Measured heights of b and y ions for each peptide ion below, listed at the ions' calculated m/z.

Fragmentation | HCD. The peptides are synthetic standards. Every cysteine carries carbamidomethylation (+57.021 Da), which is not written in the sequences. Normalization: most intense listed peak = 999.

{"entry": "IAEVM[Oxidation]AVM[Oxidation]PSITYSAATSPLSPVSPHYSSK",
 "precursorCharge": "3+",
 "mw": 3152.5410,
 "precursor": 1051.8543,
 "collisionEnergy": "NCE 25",
 "mz": [185.128, 314.171, 321.177, 413.239, 501.256, 560.275, 631.312, 649.841, 693.357, 718.352, 730.380, 805.384, 877.416, 990.489, 1001.505, 1088.537, 1139.073, 1212.591, 1262.125, 1297.644, 1298.674, 1371.162, 1385.706, 1486.754],
 "relInt": [103, 329, 100, 135, 94, 254, 238, 301, 131, 209, 470, 92, 725, 217, 564, 252, 999, 961, 508, 709, 828, 816, 216, 89],
 "annotation": ["b2", "b3", "y3", "b4", "y9++", "b5", "b6", "y12++", "y13++", "y6", "b7", "y7", "b8", "y19++", "y9", "y10", "y22++", "y23++", "y24++", "y25++", "y12", "y26++", "y13", "y14"]}

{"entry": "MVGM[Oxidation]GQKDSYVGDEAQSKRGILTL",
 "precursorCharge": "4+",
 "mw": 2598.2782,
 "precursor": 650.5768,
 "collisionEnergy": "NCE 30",
 "mz": [132.102, 231.116, 233.150, 288.138, 346.234, 432.191, 435.173, 444.287, 475.707, 496.279, 508.317, 543.835, 557.239, 608.356, 620.253, 665.870, 672.440, 694.381, 722.378, 743.915, 771.390, 790.397, 800.535, 823.420, 825.446, 863.375, 868.963, 887.567, 926.476, 950.407, 990.523, 1015.626, 1083.063, 1113.470, 1387.754],
 "relInt": [69, 215, 88, 42, 15, 17, 19, 10, 13, 12, 14, 59, 25, 94, 14, 36, 26, 478, 81, 265, 62, 999, 18, 383, 78, 14, 90, 62, 88, 35, 46, 34, 22, 36, 10],
 "annotation": ["y1", "b2", "y2", "b3", "y3", "b8++", "b4", "y8++", "b9++", "y14+++", "y9++", "y10++", "b10++", "y11++", "b6", "y12++", "y6", "y13++", "y20+++", "y14++", "y21+++", "y22+++", "y7", "y23+++", "y15++", "b8", "y16++", "y8", "y17++", "b9", "y18++", "y9", "y20++", "b10", "y13"]}

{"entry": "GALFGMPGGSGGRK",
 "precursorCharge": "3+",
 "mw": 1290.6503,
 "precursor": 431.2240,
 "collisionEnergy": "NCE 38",
 "mz": [129.066, 147.113, 242.150, 281.159, 309.670, 358.196, 417.257, 504.289, 561.310, 618.332, 715.385, 903.447],
 "relInt": [98, 181, 104, 27, 38, 999, 108, 75, 224, 832, 738, 64],
 "annotation": ["b2", "y1", "b3", "y6++", "y7++", "y8++", "y4", "y5", "y6", "y7", "y8", "y10"]}

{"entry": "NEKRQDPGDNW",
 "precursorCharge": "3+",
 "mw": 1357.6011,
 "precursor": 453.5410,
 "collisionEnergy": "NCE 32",
 "mz": [205.097, 244.093, 264.648, 328.677, 386.191, 463.228, 520.741, 528.289, 577.763, 771.374, 1040.476],
 "relInt": [385, 179, 71, 66, 606, 203, 429, 570, 182, 999, 113],
 "annotation": ["y1", "b2", "b4++", "b5++", "b6++", "b8++", "b9++", "b4", "b10++", "b6", "b9"]}